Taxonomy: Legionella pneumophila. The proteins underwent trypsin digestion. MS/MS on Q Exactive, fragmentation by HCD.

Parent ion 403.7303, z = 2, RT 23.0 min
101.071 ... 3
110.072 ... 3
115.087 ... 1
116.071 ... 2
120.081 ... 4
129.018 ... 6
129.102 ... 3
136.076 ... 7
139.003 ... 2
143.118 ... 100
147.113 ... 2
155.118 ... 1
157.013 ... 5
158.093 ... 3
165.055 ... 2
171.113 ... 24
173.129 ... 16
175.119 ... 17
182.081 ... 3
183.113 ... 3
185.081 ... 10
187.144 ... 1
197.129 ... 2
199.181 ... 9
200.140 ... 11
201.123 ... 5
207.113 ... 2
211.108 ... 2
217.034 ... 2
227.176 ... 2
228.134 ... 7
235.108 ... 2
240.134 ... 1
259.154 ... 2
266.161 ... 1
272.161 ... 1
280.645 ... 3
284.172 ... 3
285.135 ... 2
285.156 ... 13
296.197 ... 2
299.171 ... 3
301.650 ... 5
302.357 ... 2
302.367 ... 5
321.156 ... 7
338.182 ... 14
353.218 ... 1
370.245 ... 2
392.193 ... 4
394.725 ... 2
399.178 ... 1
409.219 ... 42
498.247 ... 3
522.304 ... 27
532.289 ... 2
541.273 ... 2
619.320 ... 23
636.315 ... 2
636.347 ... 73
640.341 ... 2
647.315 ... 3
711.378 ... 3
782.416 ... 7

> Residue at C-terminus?
Arginine, R.

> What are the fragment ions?
175.119,y1 +R
338.182,y2 +Y
409.219,y3 +A
522.304,y4 +L
636.347,y5 +N
171.113,b2 +GL
285.156,b3 +N
158.093,y1-NH3
321.156,y2-NH3
392.193,y3-NH3
619.320,y5-NH3
143.118,a2
394.725,prec-H2O²⁺
200.140,LN-CO internal
207.113,AY-CO internal
228.134,LN internal
235.108,AY internal
299.171,NLA internal
136.076,imm. Y

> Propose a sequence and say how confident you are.
GLNLAYR - 99%

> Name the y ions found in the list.
y1, y2, y3, y4 and y5.

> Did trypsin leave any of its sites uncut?
Missed sites: 0.

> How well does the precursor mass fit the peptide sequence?
That is an error of +1.7 ppm, since the calculated m/z is 403.7296.

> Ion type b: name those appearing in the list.
b2 and b3.